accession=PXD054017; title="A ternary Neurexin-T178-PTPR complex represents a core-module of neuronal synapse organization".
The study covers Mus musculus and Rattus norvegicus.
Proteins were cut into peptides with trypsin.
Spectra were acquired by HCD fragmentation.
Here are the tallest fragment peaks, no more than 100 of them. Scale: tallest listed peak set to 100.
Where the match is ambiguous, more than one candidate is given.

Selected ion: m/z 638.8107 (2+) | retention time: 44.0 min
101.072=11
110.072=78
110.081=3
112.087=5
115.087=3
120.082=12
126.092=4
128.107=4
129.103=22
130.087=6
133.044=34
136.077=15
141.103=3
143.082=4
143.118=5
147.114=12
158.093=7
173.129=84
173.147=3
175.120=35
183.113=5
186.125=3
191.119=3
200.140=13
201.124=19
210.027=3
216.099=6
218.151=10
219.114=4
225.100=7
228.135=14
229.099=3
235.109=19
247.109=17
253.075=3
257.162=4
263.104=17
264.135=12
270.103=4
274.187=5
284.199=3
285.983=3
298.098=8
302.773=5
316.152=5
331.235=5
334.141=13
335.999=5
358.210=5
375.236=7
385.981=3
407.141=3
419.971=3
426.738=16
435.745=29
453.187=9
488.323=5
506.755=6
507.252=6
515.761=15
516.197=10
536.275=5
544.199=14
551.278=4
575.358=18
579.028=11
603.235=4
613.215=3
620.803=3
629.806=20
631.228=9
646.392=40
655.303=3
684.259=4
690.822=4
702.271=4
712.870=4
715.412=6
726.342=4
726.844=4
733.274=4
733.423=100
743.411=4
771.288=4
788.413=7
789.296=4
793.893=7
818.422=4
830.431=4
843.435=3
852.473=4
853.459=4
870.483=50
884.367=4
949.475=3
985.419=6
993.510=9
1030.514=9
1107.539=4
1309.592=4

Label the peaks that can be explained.
y1 +R 175.120, y2 +V 274.187, y3 +T 375.236, y4 +L 488.323, y5 +S 575.358, y6 +A 646.392, y7 +S 733.423, y8 +H 870.483, y8^2+ 435.745, y9 +C[Carbamidomethyl] 1030.514, y9^2+ 515.761, y10^2+ +A 551.278, b2 +[Formyl]-FA 247.109, b3 +C[Carbamidomethyl] 407.141, b4 +H 544.199, b5 +S 631.228, b6 +A 702.271, b7 +S 789.296, y1-17 158.093, y2-17 257.162, y3-17 358.210, y7-18 715.412, y8-18 852.473, y8-17 853.459, y8-18^2+ 426.738, y9-18^2+ 506.755, y9-17^2+ 507.252, b2-18 229.099, b5-18 613.215, b6-18 684.259, b7-18 771.288, b8-18 884.367, b9-18 985.419, a2 219.114, a5 603.235, precursor-18^2+ 629.806, internal SL-28 173.129, internal SL-18 183.113, internal SL 201.124, internal HS 225.100, internal C[Carbamidomethyl]H-28 270.103, internal C[Carbamidomethyl]H 298.098, imm(H) 110.072, imm(R-17) 112.087, imm(F) 120.082, imm(C(cam)) 133.044

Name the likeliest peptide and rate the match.
[Formyl]-FAC[Carbamidomethyl]HSASLTVR, 0.90

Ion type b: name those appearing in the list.
b2, b3, b4, b5, b6 and b7.

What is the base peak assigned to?
That's y7 at m/z 733.423, in other words the last 7 residues (SASLTVR), charge 1+.

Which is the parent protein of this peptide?
Non-POU domain-containing octamer-binding protein (Nono, Q99K48, Mus musculus), residues 145 to 155 (not unique: other genes encoding it, 1).

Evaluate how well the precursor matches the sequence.
The error is +3.0 ppm relative to the theoretical m/z of 638.8088.